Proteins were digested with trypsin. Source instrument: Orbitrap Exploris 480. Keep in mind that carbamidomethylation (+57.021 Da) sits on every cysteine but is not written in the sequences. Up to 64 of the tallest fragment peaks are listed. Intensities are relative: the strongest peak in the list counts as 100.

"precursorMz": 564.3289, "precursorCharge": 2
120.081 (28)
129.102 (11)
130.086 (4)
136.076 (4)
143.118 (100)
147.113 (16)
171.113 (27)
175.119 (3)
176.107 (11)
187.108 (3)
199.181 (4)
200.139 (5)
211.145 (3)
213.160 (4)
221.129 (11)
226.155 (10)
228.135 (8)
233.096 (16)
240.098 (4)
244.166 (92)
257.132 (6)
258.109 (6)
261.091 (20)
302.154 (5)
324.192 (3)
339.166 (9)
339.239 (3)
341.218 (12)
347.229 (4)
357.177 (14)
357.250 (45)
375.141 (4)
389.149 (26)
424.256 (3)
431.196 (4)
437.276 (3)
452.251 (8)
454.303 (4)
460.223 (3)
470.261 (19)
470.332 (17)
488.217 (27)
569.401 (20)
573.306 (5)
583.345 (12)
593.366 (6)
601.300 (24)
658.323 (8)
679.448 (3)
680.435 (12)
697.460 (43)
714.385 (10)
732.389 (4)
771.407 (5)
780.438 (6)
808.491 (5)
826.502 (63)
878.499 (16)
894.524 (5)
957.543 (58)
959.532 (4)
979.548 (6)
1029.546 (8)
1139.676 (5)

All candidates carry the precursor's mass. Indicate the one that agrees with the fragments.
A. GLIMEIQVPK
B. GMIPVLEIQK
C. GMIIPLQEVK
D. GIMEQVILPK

D: GIMEQVILPK.

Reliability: high
Identified fragments: y1 (147.113); y2 (244.166); y3 (357.250); y4 (470.332); y5 (569.401); y6 (697.460); y7 (826.502); y8 (957.543); b2 (171.113); b3 (302.154); b4 (431.196); b6 (658.323); b7 (771.407); y1-H2O (129.102); y1-NH3 (130.086); y2-H2O (226.155); y3-H2O (339.239); y6-NH3 (680.435); y7-H2O (808.491); a2 (143.118); internal QV-CO (200.139); internal LP (211.145); internal VI (213.160); internal QV (228.135); internal ME-CO (233.096); internal EQ-H2O (240.098); internal EQ (258.109); internal ME (261.091); internal EQV-H2O (339.166); internal QVI (341.218); internal EQV (357.177); internal MEQ (389.149); internal QVIL (454.303); internal EQVI (470.261); internal MEQV (488.217)
Apparently also in the isolation window: FTGEVFVLSK, 2+, precursor 563.81. Ions: y3 (347.229); y5 (593.366); y8 (878.499); y9 (979.548)